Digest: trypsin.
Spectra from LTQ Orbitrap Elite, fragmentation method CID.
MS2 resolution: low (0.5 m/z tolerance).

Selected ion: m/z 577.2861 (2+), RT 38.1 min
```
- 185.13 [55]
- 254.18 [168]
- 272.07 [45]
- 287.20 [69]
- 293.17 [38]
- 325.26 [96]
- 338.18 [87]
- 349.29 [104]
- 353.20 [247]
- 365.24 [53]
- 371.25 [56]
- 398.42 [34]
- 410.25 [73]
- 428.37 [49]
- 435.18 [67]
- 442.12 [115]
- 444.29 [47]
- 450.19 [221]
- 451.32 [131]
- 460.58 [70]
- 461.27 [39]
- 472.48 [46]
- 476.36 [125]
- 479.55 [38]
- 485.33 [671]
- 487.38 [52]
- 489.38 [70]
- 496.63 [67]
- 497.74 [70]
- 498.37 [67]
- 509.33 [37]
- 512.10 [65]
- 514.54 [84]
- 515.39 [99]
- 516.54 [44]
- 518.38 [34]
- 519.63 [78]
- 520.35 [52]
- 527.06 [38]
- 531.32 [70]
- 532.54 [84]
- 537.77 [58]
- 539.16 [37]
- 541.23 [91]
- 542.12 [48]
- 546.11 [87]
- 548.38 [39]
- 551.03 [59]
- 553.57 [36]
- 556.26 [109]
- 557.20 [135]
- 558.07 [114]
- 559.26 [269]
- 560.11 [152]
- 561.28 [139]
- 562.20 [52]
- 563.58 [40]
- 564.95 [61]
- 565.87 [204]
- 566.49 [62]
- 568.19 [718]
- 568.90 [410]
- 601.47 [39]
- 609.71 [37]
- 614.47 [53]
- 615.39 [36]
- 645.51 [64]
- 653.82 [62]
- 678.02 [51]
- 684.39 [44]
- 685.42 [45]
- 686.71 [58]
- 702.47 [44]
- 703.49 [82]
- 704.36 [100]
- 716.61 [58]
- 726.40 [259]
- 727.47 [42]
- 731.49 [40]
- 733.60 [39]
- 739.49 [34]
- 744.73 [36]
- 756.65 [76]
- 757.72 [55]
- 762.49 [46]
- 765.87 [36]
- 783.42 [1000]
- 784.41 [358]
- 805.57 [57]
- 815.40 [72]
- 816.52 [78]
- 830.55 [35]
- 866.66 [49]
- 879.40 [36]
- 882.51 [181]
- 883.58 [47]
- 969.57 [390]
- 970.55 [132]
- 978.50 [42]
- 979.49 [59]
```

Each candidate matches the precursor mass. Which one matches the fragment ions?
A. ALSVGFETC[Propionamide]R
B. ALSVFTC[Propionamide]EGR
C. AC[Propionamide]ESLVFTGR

The answer is A.

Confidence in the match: highly likely, 90%
Matched peaks: y2 = 349.29, y3 = 450.19, y5 = 726.40, y6 = 783.42, y7 = 882.51, y7++ = 442.12, y8 = 969.57, y8++ = 485.33, b2 = 185.13, b4 = 371.25, b5 = 428.37, b7 = 704.36, b8 = 805.57, b9 = 979.49, b3-H2O = 254.18, b4-H2O = 353.20, b5-H2O = 410.25, precursor-H2O++ = 568.19, y5 iso1 = 727.47, y6 iso1 = 784.41, y7 iso1 = 883.58, y8 iso1 = 970.55